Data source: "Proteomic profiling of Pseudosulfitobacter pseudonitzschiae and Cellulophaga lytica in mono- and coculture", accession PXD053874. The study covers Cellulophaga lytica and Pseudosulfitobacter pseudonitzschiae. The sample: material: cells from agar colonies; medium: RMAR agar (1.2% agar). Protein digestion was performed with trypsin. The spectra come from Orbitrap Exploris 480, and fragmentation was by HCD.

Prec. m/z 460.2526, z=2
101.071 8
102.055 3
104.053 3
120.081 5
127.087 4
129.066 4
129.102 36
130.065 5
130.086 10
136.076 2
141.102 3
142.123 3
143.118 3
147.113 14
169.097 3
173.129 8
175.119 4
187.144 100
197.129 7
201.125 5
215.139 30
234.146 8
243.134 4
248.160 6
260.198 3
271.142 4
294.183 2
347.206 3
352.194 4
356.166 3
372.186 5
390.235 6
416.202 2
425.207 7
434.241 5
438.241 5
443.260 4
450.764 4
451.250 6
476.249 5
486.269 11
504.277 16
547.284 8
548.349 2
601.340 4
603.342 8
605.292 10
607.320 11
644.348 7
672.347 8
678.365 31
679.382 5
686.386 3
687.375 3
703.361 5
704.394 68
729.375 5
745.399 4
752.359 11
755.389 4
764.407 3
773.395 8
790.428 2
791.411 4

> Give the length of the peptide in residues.
7 amino acid residues.

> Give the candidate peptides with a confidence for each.
TIRDWTK
Confidence in the match: confident, 98%
Other contenders: none

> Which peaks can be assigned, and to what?
147.113  y1 +K
248.160  y2 +T
434.241  y3 +W
215.139  b2 +TI
486.269  b4 +RD
672.347  b5 +W
773.395  b6 +T
129.102  y1-H2O
130.086  y1-NH3
197.129  b2-H2O
755.389  b6-H2O
187.144  a2
644.348  a5
745.399  a6
451.250  prec-H2O^2+
Looks chimeric with: TITVNGVSK [z=2] - y2 234.146, y4 390.235, y5 504.277, y6 603.342, y7 704.394